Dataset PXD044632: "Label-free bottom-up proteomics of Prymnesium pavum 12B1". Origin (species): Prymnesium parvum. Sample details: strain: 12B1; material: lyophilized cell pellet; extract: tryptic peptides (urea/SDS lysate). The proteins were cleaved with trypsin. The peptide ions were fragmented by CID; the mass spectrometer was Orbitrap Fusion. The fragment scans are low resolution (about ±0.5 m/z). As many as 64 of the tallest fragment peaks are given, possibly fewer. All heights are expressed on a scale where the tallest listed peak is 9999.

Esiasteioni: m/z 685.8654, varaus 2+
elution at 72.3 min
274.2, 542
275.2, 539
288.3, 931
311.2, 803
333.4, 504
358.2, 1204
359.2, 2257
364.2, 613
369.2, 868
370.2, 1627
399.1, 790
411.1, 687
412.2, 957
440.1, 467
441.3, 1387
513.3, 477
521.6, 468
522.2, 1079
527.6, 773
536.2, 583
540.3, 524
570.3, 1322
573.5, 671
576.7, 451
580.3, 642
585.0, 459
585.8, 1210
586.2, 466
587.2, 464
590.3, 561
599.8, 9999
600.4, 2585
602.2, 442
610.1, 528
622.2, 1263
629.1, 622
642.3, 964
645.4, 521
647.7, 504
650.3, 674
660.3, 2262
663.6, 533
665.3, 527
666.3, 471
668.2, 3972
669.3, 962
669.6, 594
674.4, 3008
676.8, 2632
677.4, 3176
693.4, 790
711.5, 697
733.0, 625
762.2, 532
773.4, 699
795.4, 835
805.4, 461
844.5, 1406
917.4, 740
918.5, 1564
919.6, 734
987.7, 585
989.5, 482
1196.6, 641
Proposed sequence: ATPEGAALSDAIVR (99%)
Modified residues: none
Calculated monoisotopic mass: 1369.7201 Da
Explained intensity: 40%
Source protein: Carboxylic ester hydrolase (AB1Y20_002173, A0AB34JAC7)
Location: 447-460
Neutral mass: 1369.716 Da
What each peak is: 274.2 is y2+, 369.2 is y3-H2O+, 370.2 is y3-NH3+, 399.1 is b4+, 441.3 is y4-NH3+, 570.3 is a7+, 573.5 is y5+, 580.3 is b7-H2O+, 599.8 is y12++, 642.3 is y6-H2O+, 650.3 is y13++, 660.3 is y6+, 676.8 is precursor-H2O++, 693.4 is b8-H2O+, 711.5 is b8+, 773.4 is y7+, 844.5 is y8+, 1196.6 is b13+